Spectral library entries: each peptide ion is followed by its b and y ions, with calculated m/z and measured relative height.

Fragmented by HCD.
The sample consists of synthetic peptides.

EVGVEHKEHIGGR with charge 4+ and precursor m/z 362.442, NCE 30
175.1190 428 y1
201.6266 73 y4++
229.1183 50 b2
232.1404 68 y2
270.1561 137 y5++
286.1397 35 b3
289.1619 999 y3
311.8386 193 y8+++
354.8528 121 y9+++
387.8756 155 y10+++
398.7249 305 y7++
402.2459 684 y4
406.8828 733 y11+++
467.2543 641 y8++
514.2507 118 b5
531.7756 322 y9++
539.3049 330 y5
608.3094 100 b11++
609.8206 64 y11++
651.3097 41 b6
668.3475 442 y6
796.4424 330 y7

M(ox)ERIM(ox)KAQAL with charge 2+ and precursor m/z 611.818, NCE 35
132.1019 468 y1
203.1390 399 y2
277.0853 82 b2
331.1976 182 y3
347.1566 56 b5++
402.2347 48 y4
411.2040 156 b6++
433.1864 241 b3
446.7226 410 b7++
510.7519 266 b8++
530.3297 161 y5
546.2704 621 b4
693.3058 999 b5
821.4008 312 b6
892.4379 545 b7
1020.4965 46 b8

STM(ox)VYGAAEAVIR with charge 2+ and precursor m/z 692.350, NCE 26
175.1190 36 y1
189.0870 15 b2
288.2030 59 y2
336.1224 320 b3
387.2714 26 y3
435.1908 292 b4
458.3085 58 y4
587.3511 91 y5
598.3106 118 y11++
648.8345 14 y12++
655.2756 13 b6
658.3882 213 y6
726.3127 28 b7
729.4254 141 y7
786.4468 926 y8
797.3498 13 b8
949.5101 999 y9
1048.5786 303 y10
1195.6140 40 y11

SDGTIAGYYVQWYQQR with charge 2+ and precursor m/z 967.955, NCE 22
175.1190 75 y1
260.0877 12 b3
303.1775 138 y2
361.1354 178 b4
431.2361 279 y3
474.2195 167 b5
545.2566 213 b6
594.2994 350 y4
602.2780 69 b7
731.3491 62 y11++
765.3414 181 b8
780.3787 479 y5
787.8912 128 y12++
838.4150 43 y13++
866.9257 72 y14++
908.4373 642 y6
928.4047 131 b9
1007.5057 456 y7
1027.4731 175 b10
1155.5317 162 b11
1170.5691 710 y8
1333.6324 268 y9
1341.6110 120 b12
1390.6538 999 y10
1461.6909 868 y11
1504.6743 95 b13
1574.7750 84 y12
1632.7329 41 b14
1760.7915 42 b15

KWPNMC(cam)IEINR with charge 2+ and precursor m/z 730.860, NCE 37
175.1190 204 y1
289.1619 41 y2
315.1815 67 b2
402.2459 111 y3
531.2885 112 y4
573.7734 97 y9++
644.3726 114 y5
666.8130 10 y10++
804.4033 180 y6
935.4437 177 y7
1049.4867 197 y8
1059.4750 11 b8
1146.5394 999 y9
1332.6188 46 y10

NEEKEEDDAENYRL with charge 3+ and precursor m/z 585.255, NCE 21
132.1019 60 y1
244.0928 390 b2
283.1583 72 y4++
288.2030 109 y2
347.6796 148 y5++
373.1354 63 b3
380.1614 37 b6++
383.1981 163 y6++
437.6749 88 b7++
440.7116 49 y7++
451.2664 302 y3
495.1884 493 b8++
498.2251 31 y8++
530.7069 399 b9++
562.7463 16 y9++
565.3093 999 y4
595.2282 285 b10++
627.2676 20 y10++
630.2729 23 b5
652.2497 68 b11++
691.3151 118 y11++
694.3519 647 y5
733.7813 10 b12++
755.8364 650 y12++
759.3156 47 b6
765.3890 163 y6
811.8319 97 b13++
820.3577 102 y13++
874.3425 58 b7
880.4159 60 y7
989.3694 131 b8
995.4429 22 y8
1060.4065 113 b9
1124.4855 4 y9
1189.4491 25 b10
1253.5281 8 y10
1303.4921 4 b11